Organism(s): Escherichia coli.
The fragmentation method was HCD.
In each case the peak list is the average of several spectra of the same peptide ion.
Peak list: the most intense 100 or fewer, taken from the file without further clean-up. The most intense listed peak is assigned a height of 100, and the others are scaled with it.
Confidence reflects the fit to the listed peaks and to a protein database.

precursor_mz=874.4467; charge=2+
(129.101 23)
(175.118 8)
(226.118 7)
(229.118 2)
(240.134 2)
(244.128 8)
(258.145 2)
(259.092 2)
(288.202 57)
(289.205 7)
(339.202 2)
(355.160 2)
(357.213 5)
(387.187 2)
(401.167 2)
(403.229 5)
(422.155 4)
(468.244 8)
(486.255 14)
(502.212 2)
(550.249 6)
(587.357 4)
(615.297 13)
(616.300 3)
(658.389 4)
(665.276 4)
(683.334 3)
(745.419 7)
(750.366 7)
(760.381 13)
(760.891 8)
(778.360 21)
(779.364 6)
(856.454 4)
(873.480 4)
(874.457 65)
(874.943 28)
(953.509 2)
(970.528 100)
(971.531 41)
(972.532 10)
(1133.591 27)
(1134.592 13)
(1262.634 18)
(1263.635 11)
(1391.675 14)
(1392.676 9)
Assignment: IDKEEYPQSAAIDLR
Reliability: 99%
Stretches of unproven order: I1-D2, P7-Q8, A10-I12
Fragment annotation: 175.118: y1 | 226.118: int. PQ | 229.118: b2 | 240.134: int. KE-H2O | 244.128: int. DK | 258.145: int. KE | 259.092: int. EE | 288.202: y2 | 289.205: y2 isotope | 339.202: b3-H2O | 357.213: b3 | 387.187: int. KEE | 403.229: y3 | 422.155: int. EEY | 468.244: b4-H2O | 486.255: b4 | 502.212: int. DKEE | 550.249: int. KEEY | 615.297: b5 | 616.300: b5 isotope | 658.389: y6 | 745.419: y7 | 750.366: a6 | 778.360: b6 | 779.364: b6 isotope | 856.454: y8-NH3 | 874.457: parent++ | 874.943: parent++ isotope | 953.509: y9-NH3 | 970.528: y9 | 971.531: y9 isotope | 972.532: y9 2nd isotope | 1133.591: y10 | 1134.592: y10 isotope | 1262.634: y11 | 1263.635: y11 isotope | 1391.675: y12 | 1392.676: y12 isotope